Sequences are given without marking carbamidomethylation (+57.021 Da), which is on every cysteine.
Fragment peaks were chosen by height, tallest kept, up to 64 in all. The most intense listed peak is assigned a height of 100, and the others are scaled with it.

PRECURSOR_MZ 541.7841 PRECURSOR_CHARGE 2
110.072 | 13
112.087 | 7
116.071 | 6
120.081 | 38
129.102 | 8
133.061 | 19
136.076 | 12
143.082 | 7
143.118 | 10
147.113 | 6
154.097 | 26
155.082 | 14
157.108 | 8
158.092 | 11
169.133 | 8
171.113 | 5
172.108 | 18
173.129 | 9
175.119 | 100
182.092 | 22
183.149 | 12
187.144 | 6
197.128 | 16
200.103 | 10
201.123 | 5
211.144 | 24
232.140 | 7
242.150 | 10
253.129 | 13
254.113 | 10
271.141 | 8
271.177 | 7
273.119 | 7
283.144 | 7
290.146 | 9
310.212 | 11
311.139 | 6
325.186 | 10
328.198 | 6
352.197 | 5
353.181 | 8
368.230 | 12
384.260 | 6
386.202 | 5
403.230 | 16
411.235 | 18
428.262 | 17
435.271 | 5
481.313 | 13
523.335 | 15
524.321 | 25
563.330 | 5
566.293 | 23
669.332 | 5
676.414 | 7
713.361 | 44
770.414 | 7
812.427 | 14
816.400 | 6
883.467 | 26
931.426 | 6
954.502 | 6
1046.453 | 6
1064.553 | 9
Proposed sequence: QAAVFYLDR (99%)
Theoretical neutral mass: 1081.5556 Da
Precursor mass error: -1.8 ppm
Cleavages seen: 8 of 8
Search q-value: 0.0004
Fragment annotation: 112.09 Imm-R-NH3, 120.08 Imm-F, 136.08 Imm-Y, 143.08 AA internal, 143.12 AV-CO internal, 157.11 y1-H2O, 158.09 y1-NH3, 171.11 AV internal, 172.11 a2, 175.12 y1, 182.09 b2-H2O, 200.10 b2, 242.15 AAV internal, 253.13 b3-H2O, 254.11 b3-NH3, 271.14 b3, 273.12 y2-NH3, 283.14 FY-CO internal, 290.15 y2, 311.14 FY internal, 352.20 b4-H2O, 353.18 b4-NH3, 386.20 y3-NH3, 403.23 y3, 566.29 y4, 713.36 y5, 812.43 y6, 883.47 y7, 954.50 y8

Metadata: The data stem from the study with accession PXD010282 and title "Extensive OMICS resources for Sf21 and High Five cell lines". Species in the dataset: Spodoptera frugiperda and Trichoplusia ni. Recorded for this sample: strain: Sf21; material: cells; extract: tryptic peptides, high pH reversed-phase prefractionated; method: MaxQuant Andromeda peak list, HCD FTMS. Digestion enzyme: trypsin. Fragments with a clear isotope pattern were recalculated as singly charged ions.